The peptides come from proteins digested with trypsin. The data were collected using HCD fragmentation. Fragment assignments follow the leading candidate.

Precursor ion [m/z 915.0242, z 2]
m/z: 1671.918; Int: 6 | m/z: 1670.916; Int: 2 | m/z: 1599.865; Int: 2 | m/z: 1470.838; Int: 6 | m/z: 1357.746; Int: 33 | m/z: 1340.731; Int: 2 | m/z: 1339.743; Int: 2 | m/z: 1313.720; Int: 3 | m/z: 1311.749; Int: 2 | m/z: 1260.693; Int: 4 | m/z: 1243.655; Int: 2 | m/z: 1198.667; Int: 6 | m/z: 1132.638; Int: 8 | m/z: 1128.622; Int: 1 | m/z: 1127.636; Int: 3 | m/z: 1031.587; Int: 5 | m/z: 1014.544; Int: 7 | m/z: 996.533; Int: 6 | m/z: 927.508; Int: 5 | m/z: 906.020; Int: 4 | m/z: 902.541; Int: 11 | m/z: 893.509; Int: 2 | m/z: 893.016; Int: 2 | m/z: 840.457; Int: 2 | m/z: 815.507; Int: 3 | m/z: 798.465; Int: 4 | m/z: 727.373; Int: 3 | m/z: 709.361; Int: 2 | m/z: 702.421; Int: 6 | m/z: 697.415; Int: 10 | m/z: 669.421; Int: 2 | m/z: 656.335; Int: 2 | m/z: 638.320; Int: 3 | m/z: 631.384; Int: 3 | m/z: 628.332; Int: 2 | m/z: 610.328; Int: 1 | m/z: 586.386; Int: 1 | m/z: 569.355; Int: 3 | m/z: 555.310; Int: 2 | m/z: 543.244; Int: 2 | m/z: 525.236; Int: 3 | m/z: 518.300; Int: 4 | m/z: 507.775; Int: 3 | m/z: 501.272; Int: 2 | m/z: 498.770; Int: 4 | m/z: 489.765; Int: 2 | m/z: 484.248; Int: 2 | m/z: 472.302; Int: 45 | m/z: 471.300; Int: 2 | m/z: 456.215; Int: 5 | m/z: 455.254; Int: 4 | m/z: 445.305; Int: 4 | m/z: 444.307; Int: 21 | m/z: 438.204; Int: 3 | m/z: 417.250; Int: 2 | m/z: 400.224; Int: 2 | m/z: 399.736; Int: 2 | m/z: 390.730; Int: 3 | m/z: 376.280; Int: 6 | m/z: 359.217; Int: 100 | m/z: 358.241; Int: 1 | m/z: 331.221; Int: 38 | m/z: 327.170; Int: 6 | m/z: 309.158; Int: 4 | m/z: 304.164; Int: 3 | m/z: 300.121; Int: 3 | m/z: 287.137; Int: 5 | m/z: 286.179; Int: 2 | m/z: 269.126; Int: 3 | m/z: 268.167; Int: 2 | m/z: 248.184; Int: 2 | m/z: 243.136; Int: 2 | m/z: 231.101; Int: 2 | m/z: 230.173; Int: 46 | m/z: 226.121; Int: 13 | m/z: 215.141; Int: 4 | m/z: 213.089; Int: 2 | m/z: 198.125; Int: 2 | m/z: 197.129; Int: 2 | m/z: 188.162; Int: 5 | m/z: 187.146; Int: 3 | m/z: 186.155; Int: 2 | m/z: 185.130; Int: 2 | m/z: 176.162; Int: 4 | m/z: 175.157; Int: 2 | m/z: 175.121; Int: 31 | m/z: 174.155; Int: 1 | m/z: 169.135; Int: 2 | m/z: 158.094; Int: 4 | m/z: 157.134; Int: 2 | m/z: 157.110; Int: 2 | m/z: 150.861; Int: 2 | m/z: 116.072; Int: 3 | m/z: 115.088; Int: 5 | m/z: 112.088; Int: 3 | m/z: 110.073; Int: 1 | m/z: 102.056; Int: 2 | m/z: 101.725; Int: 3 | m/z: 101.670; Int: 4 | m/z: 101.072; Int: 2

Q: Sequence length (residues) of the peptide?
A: 14 amino acid residues.

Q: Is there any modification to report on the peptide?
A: Yes, the peptide carries a TMT 6/10/11-plex tag on the N-terminus.

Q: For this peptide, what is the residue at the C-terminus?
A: Residue: arginine (R).

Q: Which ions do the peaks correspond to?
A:
175.12: y1
304.16: y2
417.25: y3
518.30: y4
631.38: y5
702.42: y6
815.51: y7
902.54: y8
1031.59: y9
1132.64: y10
1260.69: y11
1357.75: y12
1470.84: y13
359.22: b1
472.30: b2
569.36: b3
697.42: b4
798.47: b5
927.51: b6
1014.54: b7
1127.64: b8
1198.67: b9
1311.75: b10
157.11: y1-H2O
158.09: y1-NH3
287.14: y2-NH3
400.22: y3-NH3
501.27: y4-NH3
1339.74: y12-H2O
1340.73: y12-NH3
996.53: b7-H2O
331.22: a1
444.31: a2
669.42: a4
906.02: precursor-H2O++
157.13: internal LA-CO
185.13: internal LA
187.15: internal LT-CO
197.13: internal LT-H2O
198.13: internal PQ-CO
213.09: internal TE-H2O
215.14: internal LT
226.12: internal PQ
231.10: internal TE
243.14: internal IE
268.17: internal ALT-H2O
286.18: internal ALT
309.16: internal PQT-H2O
327.17: internal PQT
456.22: internal PQTE
543.24: internal PQTES
656.34: internal PQTESL
101.07: immonium Q
102.06: immonium E
112.09: immonium R-NH3
230.17: intact tag

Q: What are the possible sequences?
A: [TMT6plex]-ELPQTESLALTIER
Chance of being right: 0.99

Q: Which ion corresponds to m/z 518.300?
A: The peak at m/z 518.300 is the ion y4, which here means the last 4 residues (TIER), charge 1+.